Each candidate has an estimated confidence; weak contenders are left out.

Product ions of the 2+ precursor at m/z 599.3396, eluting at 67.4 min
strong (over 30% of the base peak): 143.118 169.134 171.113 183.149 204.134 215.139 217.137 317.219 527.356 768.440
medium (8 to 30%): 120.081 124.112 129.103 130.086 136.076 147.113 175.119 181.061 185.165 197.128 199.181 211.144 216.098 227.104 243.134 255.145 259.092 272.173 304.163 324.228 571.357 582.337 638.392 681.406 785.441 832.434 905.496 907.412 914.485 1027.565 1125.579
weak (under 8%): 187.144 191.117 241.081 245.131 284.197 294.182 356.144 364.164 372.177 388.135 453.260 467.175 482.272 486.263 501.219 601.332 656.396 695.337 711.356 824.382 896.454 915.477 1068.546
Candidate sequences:
  AVLEEEPILGK	99%
Modified residues: none
Elemental formula: C54H92N12O18
Precursor mass error: -0.5 ppm
Matched intensity: 37%
From protein: D-alanyl-D-alanine carboxypeptidase (PMI1557, B4EY71)
Location: 193-203
Neutral mass: 1196.665 Da
Assignments: 129.103 y1-H2O+, 130.086 y1-NH3+, 143.118 a2+, 147.113 y1+, 171.113 b2+, 204.134 y2+, 284.197 b3+, 317.219 y3+, 324.228 int. PIL, 356.144 int. EEP, 372.177 int. LEE, 388.135 int. EEE, 501.219 int. LEEE, 527.356 y5+, 638.392 y6-H2O+, 656.396 y6+, 785.441 y7+, 914.485 y8+, 1027.565 y9+

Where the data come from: Organisms in this study: Candida albicans and Proteus mirabilis HI4320. Conditions of this sample: strain: HI4320; medium: KBM cell culture medium; treatment: none (unconditioned medium); time: 5 h. Protein digestion was performed with trypsin. Recorded on Q Exactive HF.